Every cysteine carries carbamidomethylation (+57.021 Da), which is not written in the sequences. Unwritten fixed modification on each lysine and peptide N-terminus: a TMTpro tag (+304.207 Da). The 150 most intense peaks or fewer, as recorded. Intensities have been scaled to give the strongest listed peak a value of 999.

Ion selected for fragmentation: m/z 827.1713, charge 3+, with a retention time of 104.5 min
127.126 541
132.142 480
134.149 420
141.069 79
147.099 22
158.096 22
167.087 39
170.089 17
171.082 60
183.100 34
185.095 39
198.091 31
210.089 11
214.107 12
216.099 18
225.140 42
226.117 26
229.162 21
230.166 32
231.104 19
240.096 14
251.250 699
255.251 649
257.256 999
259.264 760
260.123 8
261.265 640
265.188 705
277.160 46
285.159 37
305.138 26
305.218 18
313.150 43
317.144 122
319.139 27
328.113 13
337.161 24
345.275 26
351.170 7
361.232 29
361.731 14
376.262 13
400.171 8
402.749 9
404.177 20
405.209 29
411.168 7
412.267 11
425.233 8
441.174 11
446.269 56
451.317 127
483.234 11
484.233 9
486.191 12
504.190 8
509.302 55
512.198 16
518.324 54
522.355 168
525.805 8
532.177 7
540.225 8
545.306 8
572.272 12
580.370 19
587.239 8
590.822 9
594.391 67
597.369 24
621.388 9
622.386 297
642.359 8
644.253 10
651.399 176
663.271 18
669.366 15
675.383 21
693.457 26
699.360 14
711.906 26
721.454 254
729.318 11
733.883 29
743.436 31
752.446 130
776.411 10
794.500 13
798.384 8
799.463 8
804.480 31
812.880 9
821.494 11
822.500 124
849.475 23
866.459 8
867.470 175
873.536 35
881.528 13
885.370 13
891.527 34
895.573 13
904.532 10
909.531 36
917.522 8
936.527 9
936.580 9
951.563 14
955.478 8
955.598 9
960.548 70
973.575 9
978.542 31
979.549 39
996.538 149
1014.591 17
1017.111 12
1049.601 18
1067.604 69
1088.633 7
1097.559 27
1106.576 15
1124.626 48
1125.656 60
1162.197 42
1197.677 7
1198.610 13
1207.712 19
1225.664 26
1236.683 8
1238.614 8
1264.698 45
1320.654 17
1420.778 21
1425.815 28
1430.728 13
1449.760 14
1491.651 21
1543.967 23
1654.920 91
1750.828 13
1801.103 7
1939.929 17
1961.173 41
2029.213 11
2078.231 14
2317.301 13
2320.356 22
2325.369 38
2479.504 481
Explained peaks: [(127.126, "reporter ion"), (132.142, "reporter ion"), (134.149, "reporter ion"), (451.317, "y1"), (518.324, "b3"), (580.370, "y2"), (597.369, "b4-H2O"), (693.457, "y3"), (743.436, "b5"), (821.494, "precursor-NH3 3+"), (936.527, "y5"), (955.598, "b7"), (1017.111, "y13 2+"), (1543.967, "b10"), (2029.213, "b14"), (2479.504, "precursor")]
Candidates:
1) AAAPQVLVGKENLEK	high
PTMs: only the fixed ones | Monoisotopic mass: 2478.4991 Da | Mass error: -2.9 ppm | Explained intensity: 21% | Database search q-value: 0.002 | From protein: NADH dehydrogenase [ubiquinone] flavoprotein 3, mitochondrial (Ndufv3, G3HLE5) | Species: Cricetulus griseus | Stretches of unproven order: A1-A2, P4-Q5, V6-L7, V8-K10, E11-N12
Probably mixed in: FGIVTSSAGTGTTEDTEAK, charge 3, m/z 827.44; its peaks: b2 509.302, y2 522.355, b3 622.386, y3 651.399, b4 721.454, y4 752.446, b5 822.500, y5 867.470, b6 909.531, b8 1067.604, y7 1097.559, b9 1124.626, y8 1198.610, b10 1225.664

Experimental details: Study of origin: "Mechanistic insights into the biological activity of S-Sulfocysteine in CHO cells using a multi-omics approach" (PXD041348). Sample organism: Cricetulus griseus. Sample conditions: run type: fraction series; strain: CHO-K1 GS; material: cells; extract: tryptic peptides, high pH reversed-phase fraction; fraction: fraction 3. Protein cleavage by trypsin. Source instrument: timsTOF Pro.